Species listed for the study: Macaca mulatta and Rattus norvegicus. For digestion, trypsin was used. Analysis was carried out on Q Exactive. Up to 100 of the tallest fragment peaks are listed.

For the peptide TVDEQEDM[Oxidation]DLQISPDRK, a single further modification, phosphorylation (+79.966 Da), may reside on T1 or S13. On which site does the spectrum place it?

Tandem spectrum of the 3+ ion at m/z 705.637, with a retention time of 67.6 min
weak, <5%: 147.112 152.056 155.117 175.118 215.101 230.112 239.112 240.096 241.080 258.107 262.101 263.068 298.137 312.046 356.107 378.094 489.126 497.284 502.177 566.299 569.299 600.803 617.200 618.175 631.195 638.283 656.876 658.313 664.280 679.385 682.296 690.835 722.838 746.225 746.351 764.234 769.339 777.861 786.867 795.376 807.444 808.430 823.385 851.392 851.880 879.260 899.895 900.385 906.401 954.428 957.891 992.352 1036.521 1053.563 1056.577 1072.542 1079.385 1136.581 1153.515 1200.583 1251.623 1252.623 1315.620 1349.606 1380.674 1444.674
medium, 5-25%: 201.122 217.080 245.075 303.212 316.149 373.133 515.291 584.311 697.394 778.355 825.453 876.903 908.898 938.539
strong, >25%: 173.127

Position of the modification: S13. Written out: TVDEQEDM[Oxidation]DLQIS[Phospho]PDRK. b2 at 201.122, b3 at 316.149 and y5 at 682.296 can be explained by S13 but not by T1.

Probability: 99%
Peak assignments:
- 173.13: a2
- 201.12: b2
- 697.39: y6-H3PO4
- 515.29: y4
- 908.90: y15-H3PO4++
- 303.21: y2
- 584.31: y5-H3PO4
- 245.08: internal DE
- 825.45: y7-H3PO4
- 316.15: b3
- 938.54: y8-H3PO4
- 373.13: internal DEQ
- 217.08: internal DE-CO
- 778.36: y6-NH3
- 682.30: y5
- 502.18: internal DEQE
- 1053.56: y9-H3PO4
- 1315.62: y11-H3PO4
- 1036.52: y8
- 258.11: internal EQ
- 900.39: y14++
- 230.11: internal EQ-CO
- 722.84: y12-H3PO4++
- 378.09: internal DM[Oxidation]D
- 795.38: y6
- 298.14: b3-H2O
- 240.10: internal EQ-H2O
- 147.11: y1
- 664.28: y5-H2O
- 786.87: y13-H3PO4++
- 957.89: y15++
- 1200.58: y10-H3PO4
- 1444.67: y12-H3PO4
- 600.80: y10-H3PO4++
- 263.07: internal DM[Oxidation]
- 851.39: y14-H3PO4++
- 497.28: y4-H2O
- 1079.39: b9
- 906.40: y7-NH3
- 658.31: y11-H3PO4++
- 1349.61: y11-CH4SO
- 215.10: internal VD